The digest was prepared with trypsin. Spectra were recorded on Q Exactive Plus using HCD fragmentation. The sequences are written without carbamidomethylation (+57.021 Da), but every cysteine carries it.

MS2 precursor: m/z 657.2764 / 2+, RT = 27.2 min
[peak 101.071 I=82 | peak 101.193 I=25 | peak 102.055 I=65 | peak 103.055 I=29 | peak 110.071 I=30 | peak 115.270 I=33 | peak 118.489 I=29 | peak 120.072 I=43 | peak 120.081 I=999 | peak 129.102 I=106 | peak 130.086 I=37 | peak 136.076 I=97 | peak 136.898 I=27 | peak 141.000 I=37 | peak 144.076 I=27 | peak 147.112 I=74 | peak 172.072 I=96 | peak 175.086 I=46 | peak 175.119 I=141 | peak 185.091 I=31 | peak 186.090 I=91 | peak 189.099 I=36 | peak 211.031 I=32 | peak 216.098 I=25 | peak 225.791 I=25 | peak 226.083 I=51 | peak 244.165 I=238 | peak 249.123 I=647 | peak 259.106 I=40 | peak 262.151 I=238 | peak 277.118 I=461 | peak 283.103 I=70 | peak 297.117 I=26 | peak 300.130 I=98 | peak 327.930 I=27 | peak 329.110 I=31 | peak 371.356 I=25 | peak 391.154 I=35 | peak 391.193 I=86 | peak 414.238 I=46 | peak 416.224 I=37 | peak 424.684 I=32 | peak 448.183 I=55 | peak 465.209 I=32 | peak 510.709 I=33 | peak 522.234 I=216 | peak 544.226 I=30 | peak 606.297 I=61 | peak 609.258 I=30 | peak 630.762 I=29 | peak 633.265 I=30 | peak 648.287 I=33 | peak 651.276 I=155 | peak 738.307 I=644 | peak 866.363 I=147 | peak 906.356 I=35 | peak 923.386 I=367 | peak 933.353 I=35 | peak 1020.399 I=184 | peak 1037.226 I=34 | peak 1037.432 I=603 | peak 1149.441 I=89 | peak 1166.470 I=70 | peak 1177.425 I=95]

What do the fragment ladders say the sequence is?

The precursor ion at m/z 657.2764 carries charge 2+, so its neutral mass is 1312.538 Da.

For the y series, read from the C-terminus and start from water plus a proton (19.018):
y1 175.119: +156.101 = R
y2 262.151: +87.032 = S
y3 391.193: +129.042 = E
y4 522.234: +131.041 = M
y5 651.276: +129.042 = E
y6 738.307: +87.031 = S
y7 866.363: +128.056 = Q
y8 923.386: +57.023 = G
y9 1037.432: +114.046 = N
y10 1166.470: +129.038 = E
The last y ion falls 147.08 short of MH+, which corresponds to F

Stepping through the b ions from the N-terminus, beginning from a proton (1.007):
b2 277.118: +276.111 = a mass that would fit E + F
b4 448.183: +171.065 = a mass that would fit G + N

Result: FENGQSEMESR, 1312.535 Da (calculated).

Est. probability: 0.99
Peak labels:
101.071  immonium Q
102.055  immonium E
120.081  immonium F
144.076  int. NG-CO
172.072  int. NG
175.119  y1+
216.098  int. QS
249.123  a2+
259.106  b2-H2O+
262.151  y2+
277.118  b2+
300.130  int. NGQ
391.193  y3+
424.684  y7-H2O++
448.183  b4+
510.709  y9-NH3++
522.234  y4+
633.265  y5-H2O+
651.276  y5+
738.307  y6+
866.363  y7+
906.356  y8-NH3+
923.386  y8+
1020.399  y9-NH3+
1037.432  y9+
1149.441  y10-NH3+
1166.470  y10+